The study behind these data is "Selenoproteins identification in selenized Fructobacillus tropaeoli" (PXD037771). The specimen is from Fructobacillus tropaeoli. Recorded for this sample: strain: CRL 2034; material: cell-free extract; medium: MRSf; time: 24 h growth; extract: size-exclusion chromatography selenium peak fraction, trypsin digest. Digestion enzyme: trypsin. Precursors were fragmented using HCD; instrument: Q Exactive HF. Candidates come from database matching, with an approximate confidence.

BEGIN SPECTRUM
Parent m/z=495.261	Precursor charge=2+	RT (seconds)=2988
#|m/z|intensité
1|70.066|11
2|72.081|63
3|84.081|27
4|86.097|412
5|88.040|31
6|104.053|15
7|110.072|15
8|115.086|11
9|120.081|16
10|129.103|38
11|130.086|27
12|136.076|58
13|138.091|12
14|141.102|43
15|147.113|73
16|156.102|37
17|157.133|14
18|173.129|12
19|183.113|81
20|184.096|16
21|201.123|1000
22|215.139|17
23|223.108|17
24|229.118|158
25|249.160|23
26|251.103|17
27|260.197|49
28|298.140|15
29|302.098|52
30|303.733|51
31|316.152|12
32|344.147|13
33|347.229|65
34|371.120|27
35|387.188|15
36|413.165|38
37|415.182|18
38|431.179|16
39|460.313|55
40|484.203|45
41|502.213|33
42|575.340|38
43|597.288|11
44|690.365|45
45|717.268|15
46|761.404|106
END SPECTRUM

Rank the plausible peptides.
DLADDLSIK
Certainty: very strong, 99%

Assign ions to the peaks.
84.081 → immonium K-NH3
86.097 → immonium L/I
88.040 → a1
129.103 → y1-H2O
130.086 → y1-NH3
147.113 → y1
201.123 → a2
229.118 → b2
260.197 → y2
298.140 → DLS-H2O internal
302.098 → ADD internal
316.152 → DLS internal
344.147 → DDL internal
347.229 → y3
387.188 → a4
415.182 → b4
431.179 → DDLS internal
460.313 → y4
575.340 → y5
690.365 → y6
761.404 → y7